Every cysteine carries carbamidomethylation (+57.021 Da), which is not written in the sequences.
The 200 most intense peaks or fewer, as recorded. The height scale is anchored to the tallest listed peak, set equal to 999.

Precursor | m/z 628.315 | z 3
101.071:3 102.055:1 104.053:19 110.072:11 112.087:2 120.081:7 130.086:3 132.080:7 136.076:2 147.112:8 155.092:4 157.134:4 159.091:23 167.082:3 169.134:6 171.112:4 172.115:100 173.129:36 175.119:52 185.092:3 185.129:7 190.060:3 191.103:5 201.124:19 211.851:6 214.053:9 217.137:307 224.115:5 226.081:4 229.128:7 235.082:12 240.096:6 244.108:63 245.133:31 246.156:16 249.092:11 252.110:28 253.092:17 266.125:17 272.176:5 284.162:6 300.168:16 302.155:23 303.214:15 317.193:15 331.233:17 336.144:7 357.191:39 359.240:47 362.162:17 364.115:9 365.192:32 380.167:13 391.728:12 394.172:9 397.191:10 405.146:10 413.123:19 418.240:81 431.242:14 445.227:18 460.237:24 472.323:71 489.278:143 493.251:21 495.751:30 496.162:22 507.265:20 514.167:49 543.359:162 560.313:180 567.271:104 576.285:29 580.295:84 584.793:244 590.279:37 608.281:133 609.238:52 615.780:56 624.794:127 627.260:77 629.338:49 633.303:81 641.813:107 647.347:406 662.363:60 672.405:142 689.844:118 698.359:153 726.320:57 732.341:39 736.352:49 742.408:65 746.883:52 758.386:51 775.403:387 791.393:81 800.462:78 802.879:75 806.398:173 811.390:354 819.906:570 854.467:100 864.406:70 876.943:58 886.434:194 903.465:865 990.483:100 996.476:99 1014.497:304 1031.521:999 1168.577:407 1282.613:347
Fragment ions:
175.12 → y1 +R
246.16 → y2 +A
317.19 → y3 +A
418.24 → y4 +T
489.28 → y5 +A
560.31 → y6 +A
647.35 → y7 +S
775.40 → y8 +Q
903.47 → y9 +Q
1031.52 → y10 +Q
1168.58 → y11 +H
584.79 → y11^2
1282.61 → y12 +N
641.81 → y12^2
698.36 → y13^2 +L
791.39 → y14^2 +W
819.91 → y15^2 +G
245.13 → b2 +MI
302.16 → b3 +G
229.13 → y2-NH3
300.17 → y3-NH3
758.39 → y8-NH3
886.43 → y9-NH3
1014.50 → y10-NH3
507.27 → y10-H2O^2
576.29 → y11-NH3^2
633.30 → y12-NH3^2
689.84 → y13-NH3^2
811.39 → y15-NH3^2
217.14 → a2
171.11 → internal IG
224.12 → internal NH-CO
244.11 → internal GW
252.11 → internal NH
266.13 → internal HQ
357.19 → internal IGW
365.19 → internal LNH
380.17 → internal NHQ
493.25 → internal LNHQ
101.07 → immonium Q
104.05 → immonium M
110.07 → immonium H
112.09 → immonium R-NH3
159.09 → immonium W
Best hit: MIGWLNHQQQSAATAAR
How sure: 0.99
Modifications: none | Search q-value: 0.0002 | From protein: 2-isopropylmalate synthase (PPAR00522_LOCUS18002, A0A7S0VD69) | Neutral mass: 1881.923 Da

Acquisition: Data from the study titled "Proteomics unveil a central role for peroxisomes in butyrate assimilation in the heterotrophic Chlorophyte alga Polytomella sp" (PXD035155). Sample origin: Polytomella sp. SAG 198.80. Experimental condition: strain: SAG 198.80; material: cells; medium: HAP medium with acetate (1 gC/L); time: exponential growth phase. Peptides were produced with trypsin as the protease. Source instrument: Q Exactive HF.